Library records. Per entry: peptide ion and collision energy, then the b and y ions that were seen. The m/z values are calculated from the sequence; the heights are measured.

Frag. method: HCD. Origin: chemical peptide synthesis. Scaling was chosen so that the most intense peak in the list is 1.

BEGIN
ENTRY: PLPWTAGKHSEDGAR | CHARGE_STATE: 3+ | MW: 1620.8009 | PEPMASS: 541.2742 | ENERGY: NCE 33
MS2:
* 175.119; 0.24 "y1"
* 211.144; 0.30 "b2"
* 303.178; 0.28 "y3"
* 386.173; 0.17 "y7++"
* 418.204; 0.07 "y4"
* 478.731; 0.11 "y9++"
* 514.249; 0.11 "y10++"
* 547.247; 0.08 "y5"
* 564.773; 0.53 "y11++"
* 634.279; 0.26 "y6"
* 657.813; 0.55 "y12++"
* 706.339; 1.00 "y13++"
* 762.881; 0.12 "y14++"
* 771.338; 0.38 "y7"
* 899.433; 0.06 "y8"
* 956.454; 0.16 "y9"
* 1027.492; 0.12 "y10"
* 1128.539; 0.21 "y11"
END

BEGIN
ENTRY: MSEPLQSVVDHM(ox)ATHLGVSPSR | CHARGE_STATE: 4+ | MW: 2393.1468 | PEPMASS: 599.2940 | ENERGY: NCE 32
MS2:
* 175.119; 0.13 "y1"
* 219.080; 0.29 "b2"
* 348.122; 0.06 "b3"
* 359.204; 0.16 "y3"
* 426.738; 0.12 "y8++"
* 446.236; 0.30 "y4"
* 508.253; 0.13 "y14+++"
* 545.304; 0.13 "y5"
* 570.286; 0.13 "y16+++"
* 586.298; 0.24 "y11++"
* 602.326; 0.90 "y6"
* 612.972; 0.10 "y17+++"
* 650.667; 0.14 "y18+++"
* 654.828; 0.32 "y12++"
* 683.018; 1.00 "y19+++"
* 712.341; 0.32 "y13++"
* 715.410; 0.39 "y7"
* 761.875; 0.43 "y14++"
* 773.350; 0.07 "b7"
* 811.409; 0.22 "y15++"
* 852.469; 0.14 "y8"
* 854.925; 0.62 "y16++"
* 918.955; 0.24 "y17++"
* 953.516; 0.11 "y9"
* 975.497; 0.14 "y18++"
* 1024.023; 0.13 "y19++"
* 1024.553; 0.27 "y10"
END

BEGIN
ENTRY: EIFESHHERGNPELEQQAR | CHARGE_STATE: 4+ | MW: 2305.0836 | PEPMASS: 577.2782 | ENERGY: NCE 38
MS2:
* 175.119; 0.50 "y1"
* 243.134; 0.19 "b2"
* 246.156; 0.29 "y2"
* 374.215; 0.43 "y3"
* 408.191; 0.07 "b10+++"
* 485.751; 0.07 "y8++"
* 502.273; 0.99 "y4"
* 567.612; 0.09 "y14+++"
* 571.283; 0.08 "y10++"
* 631.316; 1.00 "y5"
* 639.637; 0.07 "y16+++"
* 649.334; 0.09 "y11++"
* 688.660; 0.27 "y17+++"
* 713.855; 0.16 "y12++"
* 717.331; 0.09 "b12++"
* 726.354; 0.06 "y18+++"
* 744.400; 0.72 "y6"
* 781.853; 0.15 "b13++"
* 782.385; 0.56 "y13++"
* 850.914; 0.10 "y14++"
* 873.442; 0.11 "y7"
* 894.430; 0.28 "y15++"
* 970.495; 0.11 "y8"
END

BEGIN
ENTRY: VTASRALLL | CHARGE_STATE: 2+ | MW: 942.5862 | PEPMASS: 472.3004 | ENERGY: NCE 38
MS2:
* 132.102; 0.24 "y1"
* 201.123; 0.19 "b2"
* 245.186; 0.12 "y2"
* 293.669; 0.03 "b6++"
* 515.294; 0.12 "b5"
* 585.408; 0.03 "y5"
* 586.331; 0.19 "b6"
* 672.440; 0.30 "y6"
* 699.415; 0.32 "b7"
* 743.477; 1.00 "y7"
* 812.499; 0.08 "b8"
* 844.525; 0.75 "y8"
END

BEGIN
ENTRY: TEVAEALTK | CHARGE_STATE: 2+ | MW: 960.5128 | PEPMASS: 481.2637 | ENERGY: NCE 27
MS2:
* 147.113; 0.02 "y1"
* 231.098; 1.00 "b2"
* 248.160; 0.07 "y2"
* 316.684; 0.01 "y6++"
* 330.166; 0.10 "b3"
* 361.245; 0.04 "y3"
* 366.219; 0.04 "y7++"
* 401.203; 0.02 "b4"
* 430.740; 0.01 "y8++"
* 432.282; 0.08 "y4"
* 530.246; 0.01 "b5"
* 561.324; 0.10 "y5"
* 601.283; 0.01 "b6"
* 632.361; 0.48 "y6"
* 731.430; 0.92 "y7"
* 815.415; 0.01 "b8"
* 860.472; 0.05 "y8"
END